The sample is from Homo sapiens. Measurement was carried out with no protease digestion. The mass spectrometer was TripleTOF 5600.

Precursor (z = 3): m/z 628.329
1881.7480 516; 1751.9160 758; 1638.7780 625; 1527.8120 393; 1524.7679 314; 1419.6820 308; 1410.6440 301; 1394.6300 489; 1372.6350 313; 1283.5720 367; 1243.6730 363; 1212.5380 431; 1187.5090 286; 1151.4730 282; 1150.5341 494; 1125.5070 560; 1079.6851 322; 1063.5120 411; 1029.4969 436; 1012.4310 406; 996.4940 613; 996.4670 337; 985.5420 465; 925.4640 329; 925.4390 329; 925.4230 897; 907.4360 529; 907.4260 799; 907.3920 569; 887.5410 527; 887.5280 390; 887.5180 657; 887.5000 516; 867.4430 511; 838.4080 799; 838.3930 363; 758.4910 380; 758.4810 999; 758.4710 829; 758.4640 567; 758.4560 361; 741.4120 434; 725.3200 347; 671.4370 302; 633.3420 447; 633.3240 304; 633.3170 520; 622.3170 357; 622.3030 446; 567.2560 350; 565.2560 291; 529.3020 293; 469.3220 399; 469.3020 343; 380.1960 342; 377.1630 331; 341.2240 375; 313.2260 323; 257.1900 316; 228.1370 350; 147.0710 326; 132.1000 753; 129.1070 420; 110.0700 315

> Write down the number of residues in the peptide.
Number of residues: 19.

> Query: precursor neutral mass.
The neutral mass is 1881.965 Da, from (m/z − 1.00728) × 3.

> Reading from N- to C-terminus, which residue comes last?
It is leucine or isoleucine (L/I).

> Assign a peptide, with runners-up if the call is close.
LPPGQESESAESAKIGGII
Certainty: 0.99

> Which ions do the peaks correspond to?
[(758.4810, "y8"), (925.4230, "b9"), (907.4260, "b9-H2O"), (1751.9160, "b18"), (132.1000, "y1"), (887.5180, "y9"), (1638.7780, "b17"), (1125.5070, "b11"), (867.4430, "b18-H2O++"), (1394.6300, "b14-NH3"), (1212.5380, "b12"), (1283.5720, "b13"), (838.3930, "b8"), (1243.6730, "y13-H2O"), (622.3170, "b6"), (996.4670, "b10"), (1524.7679, "b15"), (671.4370, "y7")]

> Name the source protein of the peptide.
Interferon alpha/beta receptor 2 (IFNAR2, P48551), residues 230 to 248.

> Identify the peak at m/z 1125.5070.
Ion b11 is the peak at m/z 1125.5070: the first 11 residues (LPPGQESESAE), charge 1+.

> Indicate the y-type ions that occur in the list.
y1, y7, y8 and y9.